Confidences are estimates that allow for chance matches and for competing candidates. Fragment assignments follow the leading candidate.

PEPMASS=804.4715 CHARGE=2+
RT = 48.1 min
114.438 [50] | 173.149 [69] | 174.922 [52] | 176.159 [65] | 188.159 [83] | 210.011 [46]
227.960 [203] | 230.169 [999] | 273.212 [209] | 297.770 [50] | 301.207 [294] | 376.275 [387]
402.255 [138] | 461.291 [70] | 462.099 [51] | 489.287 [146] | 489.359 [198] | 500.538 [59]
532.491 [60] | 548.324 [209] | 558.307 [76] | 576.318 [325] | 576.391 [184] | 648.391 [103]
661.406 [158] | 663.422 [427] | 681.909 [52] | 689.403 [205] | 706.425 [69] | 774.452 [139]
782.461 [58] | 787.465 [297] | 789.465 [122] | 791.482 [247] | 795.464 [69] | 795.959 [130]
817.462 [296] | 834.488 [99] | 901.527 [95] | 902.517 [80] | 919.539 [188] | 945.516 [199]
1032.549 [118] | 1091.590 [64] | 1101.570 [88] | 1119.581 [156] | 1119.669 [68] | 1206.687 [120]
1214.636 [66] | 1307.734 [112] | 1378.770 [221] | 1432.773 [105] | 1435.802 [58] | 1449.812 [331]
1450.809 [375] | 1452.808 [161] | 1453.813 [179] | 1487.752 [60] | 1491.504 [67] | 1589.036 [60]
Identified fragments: {"230.169": "intact tag", "273.212": "a1", "301.207": "b1", "376.275": "y1", "402.255": "b2", "461.291": "a3", "489.287": "b3", "489.359": "y2", "548.324": "a4", "558.307": "b4-H2O", "576.318": "b4", "576.391": "y3", "661.406": "a5", "663.422": "y4", "689.403": "b5", "774.452": "y5-NH3", "789.465": "a6", "791.482": "y5", "795.464": "precursor-H2O^2", "795.959": "precursor-NH3^2", "817.462": "b6", "901.527": "y6-H2O", "902.517": "y6-NH3", "919.539": "y6", "945.516": "b7", "1032.549": "b8", "1091.590": "a9", "1101.570": "b9-H2O", "1119.581": "b9", "1206.687": "y9", "1307.734": "y10"}
Rank 1: (+229.16)-ATSSLQQSSLK(+229.16)
Estimated confidence: 0.99
Mods: a TMT 6/10/11-plex tag on the N-terminus and a TMT 6/10/11-plex tag on K11 | Molecular formula: C63[13C]8H124N16[15N]2O23 | Theoretical neutral mass: 1606.9296 Da | Error: -0.7 ppm | Intensity explained: 66% | Bond coverage: 10 of 10 | Protein match: Heat shock 70 kDa protein cognate 5 (Hsc70-5, P29845) | Species: Drosophila melanogaster | Order taken from the database: none

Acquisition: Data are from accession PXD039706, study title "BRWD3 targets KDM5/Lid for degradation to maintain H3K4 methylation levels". Sampled organism(s): Drosophila melanogaster. Experimental condition: material: embryos; time: 18-24 h after egg laying; extract: anti-HA immunoprecipitation; mixed conditions: BRWD3-HA IP and Oregon-R control IP, 3 replicates each. Cleaved with trypsin. The instrument in this experiment was Orbitrap Fusion; ions were fragmented by HCD.